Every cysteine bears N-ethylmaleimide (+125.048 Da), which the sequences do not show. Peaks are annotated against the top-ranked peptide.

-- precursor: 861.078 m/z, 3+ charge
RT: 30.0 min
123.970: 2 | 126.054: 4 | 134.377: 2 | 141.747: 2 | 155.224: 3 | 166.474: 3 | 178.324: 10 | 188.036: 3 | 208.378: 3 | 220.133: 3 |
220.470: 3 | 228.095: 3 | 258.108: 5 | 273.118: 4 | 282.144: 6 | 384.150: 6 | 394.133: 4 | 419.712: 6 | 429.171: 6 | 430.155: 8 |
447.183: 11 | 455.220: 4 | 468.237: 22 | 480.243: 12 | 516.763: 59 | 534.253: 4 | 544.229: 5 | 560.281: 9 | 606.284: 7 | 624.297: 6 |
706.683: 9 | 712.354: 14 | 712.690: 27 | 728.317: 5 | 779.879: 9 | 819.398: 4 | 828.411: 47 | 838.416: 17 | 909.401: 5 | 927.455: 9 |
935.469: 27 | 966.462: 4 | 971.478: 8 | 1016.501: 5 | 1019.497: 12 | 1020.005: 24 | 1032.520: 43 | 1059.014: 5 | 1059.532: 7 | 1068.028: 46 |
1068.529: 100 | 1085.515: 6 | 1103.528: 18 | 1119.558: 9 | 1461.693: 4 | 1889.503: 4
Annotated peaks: y8 838.416, y8(2+) 419.712, y9 +P 935.469, y9(2+) 468.237, y10 +P 1032.520, y10(2+) 516.763, y11 +S 1119.558, y11(2+) 560.281, y15 1461.693, y16(2+) +P 779.879, y17(2+) +P 828.411, y19(2+) +PT 927.455, y21(2+) +PS 1019.497, y22(2+) +P 1068.028, b5 447.183, b6 +P 544.229, b8 +PS 728.317, y17-H2O(2+) 819.398, y22-H2O(2+) 1059.014, b3-H2O 258.108, b5-H2O 429.171, b5-NH3 430.155, b10-NH3 909.401, internal TGN 273.118, internal PPS 282.144, internal PPSPT 480.243, y21(2+)+i 1020.005, y22(2+)+i 1068.529
Best match: SSTGNPPSPTPPPSSASPPPSAHSPSR
Confidence: 0.90
Elemental formula: C109H169N33O40
Calculated monoisotopic mass: 2580.2205 Da
Bonds covered: 10 of 26
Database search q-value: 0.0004

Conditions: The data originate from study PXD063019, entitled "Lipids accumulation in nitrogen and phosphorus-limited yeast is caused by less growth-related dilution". Species in the dataset: Yarrowia lipolytica and Rhodotorula toruloides. The sample: strain: IFO0880; material: cells; method: label-free data-dependent acquisition, Orbitrap Fusion Lumos. Protease for the digest: trypsin. The method of fragmentation was HCD.